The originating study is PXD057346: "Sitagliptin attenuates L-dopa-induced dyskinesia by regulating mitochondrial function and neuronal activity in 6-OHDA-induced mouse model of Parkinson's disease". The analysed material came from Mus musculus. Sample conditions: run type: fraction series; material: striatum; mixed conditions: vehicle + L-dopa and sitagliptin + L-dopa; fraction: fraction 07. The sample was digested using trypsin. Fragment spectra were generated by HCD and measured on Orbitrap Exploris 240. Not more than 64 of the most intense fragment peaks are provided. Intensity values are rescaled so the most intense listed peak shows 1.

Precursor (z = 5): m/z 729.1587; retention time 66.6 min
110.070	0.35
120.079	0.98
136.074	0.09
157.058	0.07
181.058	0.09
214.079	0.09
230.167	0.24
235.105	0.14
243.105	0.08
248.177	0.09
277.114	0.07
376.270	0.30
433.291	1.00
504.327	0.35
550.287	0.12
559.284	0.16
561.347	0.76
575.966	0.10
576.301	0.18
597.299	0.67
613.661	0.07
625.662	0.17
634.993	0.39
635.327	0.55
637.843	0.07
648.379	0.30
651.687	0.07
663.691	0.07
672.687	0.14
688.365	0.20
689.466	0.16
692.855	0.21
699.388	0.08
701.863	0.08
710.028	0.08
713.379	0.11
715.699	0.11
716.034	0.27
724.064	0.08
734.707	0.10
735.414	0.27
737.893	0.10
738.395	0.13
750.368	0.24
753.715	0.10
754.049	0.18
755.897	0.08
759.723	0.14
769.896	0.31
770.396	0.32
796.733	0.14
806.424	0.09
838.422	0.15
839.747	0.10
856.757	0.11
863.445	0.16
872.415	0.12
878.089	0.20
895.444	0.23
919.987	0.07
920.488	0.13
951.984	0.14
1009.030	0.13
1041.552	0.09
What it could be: {"M(+15.99)RLEK(+229.16)EIETYHNLLEGGQEDFESSGAGK(+229.16)": "confident, 99%"}
Modified residues: oxidation on M1, a TMT 6/10/11-plex tag on K5 and a TMT 6/10/11-plex tag on K28; Formula: C151[13C]8H251N39[15N]2O54S; Share of listed intensity explained: 69%; Bonds covered: 16 of 27; Protein match: Keratin, type I cytoskeletal 9 (KRT9, P35527); Position in protein: 445-472; Measured neutral mass: 3640.757 Da
Matched peaks: y2 (433.29) | imm F (120.08) | y4 (561.35) | b12+++ (597.30) | b13+++ M+1 (635.33) | b13+++ (634.99) | imm H (110.07) | y3 (504.33) | b10++ M+1 (770.40) | b10++ (769.90) | y5 (648.38) | y1 (376.27) | y6 (735.41) | b15+++ M+1 (716.03) | intact tag (230.17) | b12++ (895.44) | b9++ (688.37) | b17+++ M+1 (754.05) | b11+++ (559.28) | b11++ (838.42) | b13++ (951.98) | b14+++ (672.69) | b15+++ (715.70) | b17+++ (753.72) | b16+++ (734.71) | imm Y (136.07) | internal GGQ (243.11) | b8++ (637.84) | internal FE (277.11)